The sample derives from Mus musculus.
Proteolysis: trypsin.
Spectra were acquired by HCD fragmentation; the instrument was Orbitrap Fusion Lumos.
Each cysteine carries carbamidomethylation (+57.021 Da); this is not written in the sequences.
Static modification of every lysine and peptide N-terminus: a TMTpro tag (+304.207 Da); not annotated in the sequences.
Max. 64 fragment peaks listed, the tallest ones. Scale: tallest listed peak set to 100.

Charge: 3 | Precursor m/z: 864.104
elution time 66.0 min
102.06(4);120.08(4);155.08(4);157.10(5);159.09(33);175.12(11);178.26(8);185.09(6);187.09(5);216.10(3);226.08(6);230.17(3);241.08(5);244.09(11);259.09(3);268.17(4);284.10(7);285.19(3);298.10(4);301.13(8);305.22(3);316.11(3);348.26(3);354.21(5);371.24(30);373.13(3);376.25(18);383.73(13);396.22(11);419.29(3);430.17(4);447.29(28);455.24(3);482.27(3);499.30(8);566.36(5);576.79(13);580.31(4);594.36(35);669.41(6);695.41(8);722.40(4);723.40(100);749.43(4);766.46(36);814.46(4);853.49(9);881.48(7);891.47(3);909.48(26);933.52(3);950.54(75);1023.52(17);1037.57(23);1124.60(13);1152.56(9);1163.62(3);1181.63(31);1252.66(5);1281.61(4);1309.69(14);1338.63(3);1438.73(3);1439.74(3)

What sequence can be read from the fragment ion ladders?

The neutral mass is 2589.290 Da for the 3+ precursor at m/z 864.104.

y series, C-terminal residue first, counted from water plus a proton (19.018):
y1 175.12: +156.10 = R
y3 371.24: +196.12 = a gap, perhaps P + V
y4 499.30: +128.06 = Q
y6 669.41: +170.11 = a gap, perhaps A + V, or G + L/I
y7 766.46: +97.05 = P
y8 853.49: +87.03 = S
y9 950.54: +97.05 = P
y10 1037.57: +87.03 = S
y11 1124.60: +87.03 = S
y12 1181.63: +57.03 = G
y13 1252.66: +71.03 = A
y14 1309.69: +57.03 = G
y15 1438.73: +129.04 = E
The gap from the last y ion to the whole peptide (MH+) is 1151.57, which corresponds to a stretch of undetermined residues

Reading from the N-terminal end, the b series starts at a proton (1.007):
b1 376.25: +375.24 = A with the terminal +304.21
b2 447.29: +71.04 = A
b3 594.36: +147.07 = F
b4 723.40: +129.04 = E
b5 909.48: +186.08 = W
b6 1023.52: +114.04 = N
b7 1152.56: +129.04 = E
b8 1281.61: +129.05 = E
b9 1338.63: +57.02 = G

Reading, N- to C-terminus: AAFEWNEEGAGSSPSP[170.11 Da]Q[196.12 Da]R (unresolved stretches are given as masses).

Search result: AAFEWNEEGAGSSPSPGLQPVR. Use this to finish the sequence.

The gap of 170.11 is GL, calculated 170.106.
The gap of 196.12 is PV, calculated 196.121.
Calculated mass 2589.278 Da; observed 2589.290 Da.

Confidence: confident, 99%
Explained peaks:
ion	m/z
imm E	102.06
imm F	120.08
int PG	155.08
int SP-CO	157.10
imm W	159.09
y1	175.12
int SP	185.09
int AGS	216.10
int NE-H2O	226.08
int EE-H2O	241.08
int NE	244.09
int EE	259.09
int PGL	268.17
int EEG-H2O	298.10
int WN	301.13
intact tag	305.22
int EEG	316.11
a1	348.26
y3-NH3	354.21
y3	371.24
int NEE	373.13
b1	376.25
y7 2+	383.73
int PGLQ	396.22
a2	419.29
int EWN	430.17
b2	447.29
y4-NH3	482.27
y4	499.30
a3	566.36
int PSPGLQ	580.31
b3	594.36
y6	669.41
a4	695.41
b4	723.40
y7-NH3	749.43
y7	766.46
y8	853.49
a5	881.48
b5-H2O	891.47
b5	909.48
y9-NH3	933.52
y9	950.54
b6	1023.52
y10	1037.57
y11	1124.60
b7	1152.56
y12-H2O	1163.62
y12	1181.63
y13	1252.66
b8	1281.61
y14	1309.69
b9	1338.63
y15	1438.73
y15 isotope	1439.74